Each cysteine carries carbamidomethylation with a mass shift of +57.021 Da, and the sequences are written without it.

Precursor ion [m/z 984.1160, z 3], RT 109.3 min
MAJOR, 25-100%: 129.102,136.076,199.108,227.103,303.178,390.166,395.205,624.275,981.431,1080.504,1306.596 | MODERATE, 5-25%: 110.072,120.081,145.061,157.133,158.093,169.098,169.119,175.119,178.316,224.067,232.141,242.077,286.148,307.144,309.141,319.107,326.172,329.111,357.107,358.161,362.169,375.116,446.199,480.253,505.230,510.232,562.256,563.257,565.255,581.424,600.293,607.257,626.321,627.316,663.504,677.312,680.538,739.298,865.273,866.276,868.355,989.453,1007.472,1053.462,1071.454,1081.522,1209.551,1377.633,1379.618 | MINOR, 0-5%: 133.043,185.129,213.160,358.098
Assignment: GATM(+15.99)KTFCGTPEYLAPEVLEDNDYGR (confident, 99%)
Modified residues: oxidation on M4; Chemical formula: C127H192N32O45S2; Monoisotopic mass: 2949.3161 Da; Error: +3.4 ppm; Matched intensity: 63%; Neutral mass: 2949.326 Da; Cleavage: one end was not made by the enzyme; Residues the ladder does not order: G1-T10, P11-L14, L19-E20
What each peak is: 120.081 imm(F) | 133.043 imm(C(cam)) | 136.076 imm(Y) | 157.133 int LA-CO | 158.093 y1-NH3 | 169.098 int AP | 175.119 y1 | 185.129 int LA | 199.108 int TP | 213.160 int VL | 227.103 int PE | 232.141 y2 | 319.107 int CGT | 326.172 int PEV | 358.161 int LED | 390.166 int PEY | 395.205 y3 | 510.232 y4 | 624.275 y5 | 739.298 y6 | 981.431 y8 | 1007.472 b10-CH4SO | 1053.462 b10-H2O | 1071.454 b10 | 1080.504 y9 | 1209.551 y10 | 1306.596 y11 | 1377.633 y12 | 1379.618 b25-H2O 2+

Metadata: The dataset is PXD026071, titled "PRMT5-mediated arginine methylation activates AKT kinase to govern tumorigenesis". The biological material was derived from Homo sapiens. HA-AKT1 immunoprecipitated from transfected HEK293T cells, SDS-PAGE band excised, trypsin digested; EASY nLC 1200, C18 50 cm column, 180 min gradient; Orbitrap Fusion Lumos DDA with HCD; MaxQuant search. Conditions of this sample: strain: HEK293T; material: cells; genotype: HA-AKT1 overexpression; time: 48 h post transfection; extract: HA immunoprecipitation, AKT1 gel band. The digest was prepared with trypsin. The spectra come from Orbitrap Fusion Lumos, and fragmentation was by HCD.